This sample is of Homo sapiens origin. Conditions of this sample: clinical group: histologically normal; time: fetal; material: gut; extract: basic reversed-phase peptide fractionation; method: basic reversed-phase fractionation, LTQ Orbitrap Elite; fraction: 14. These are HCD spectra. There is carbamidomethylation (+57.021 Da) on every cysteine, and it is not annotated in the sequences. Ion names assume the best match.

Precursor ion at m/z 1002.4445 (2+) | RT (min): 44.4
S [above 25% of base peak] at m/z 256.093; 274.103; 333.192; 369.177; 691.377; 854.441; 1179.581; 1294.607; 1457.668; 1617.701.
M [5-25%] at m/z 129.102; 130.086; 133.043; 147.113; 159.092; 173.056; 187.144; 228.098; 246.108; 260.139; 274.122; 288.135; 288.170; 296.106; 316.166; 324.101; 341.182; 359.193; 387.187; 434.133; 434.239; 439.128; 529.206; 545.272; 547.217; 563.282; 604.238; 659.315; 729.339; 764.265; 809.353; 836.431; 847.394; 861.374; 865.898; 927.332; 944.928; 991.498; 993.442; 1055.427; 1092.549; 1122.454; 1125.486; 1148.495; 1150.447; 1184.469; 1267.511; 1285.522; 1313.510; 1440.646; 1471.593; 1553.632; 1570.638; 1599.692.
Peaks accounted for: y1 (147.113) | y2 (333.192) | y3 (434.239) | y4 (563.282) | y5 (691.377) | y6 (854.441) | y7 (991.498) | y8 (1092.549) | y9 (1179.581) | y10 (1294.607) | y11 (1457.668) | y11²⁺ (729.339) | y12 (1617.701) | y12²⁺ (809.353) | y13²⁺ (865.898) | y15²⁺ (944.928) | b2 (173.056) | b3 (274.103) | b4 (387.187) | b5 (547.217) | b10 (1150.447) | b11 (1313.510) | b13 (1570.638) | y1-H2O (129.102) | y1-NH3 (130.086) | y2-NH3 (316.166) | y4-H2O (545.272) | y6-H2O (836.431) | y11-NH3 (1440.646) | y12-H2O (1599.692) | b3-H2O (256.093) | b4-H2O (369.177) | b5-H2O (529.206) | b13-NH3 (1553.632) | a3 (246.108) | a4 (359.193) | a10 (1122.454) | a11 (1285.522) | precursor-H2O²⁺ (993.442) | int(TW-CO) (260.139) | int(IC) (274.122) | int(TW) (288.135) | int(CY-CO) (296.106) | int(CY) (324.101) | int(CYD) (439.128) | imm(C(cam)) (133.043) | imm(W) (159.092)
First choice: DGTICYDSTHYKETWK, almost certain, 99%
Mods: only the fixed ones | Chemical formula: C88H126N22O30S | Theoretical neutral mass: 2002.8731 Da | Precursor mass error: +0.7 ppm | Backbone bonds with an ion: 15 of 15 | Species: Homo sapiens | Precursor neutral mass: 2002.874 Da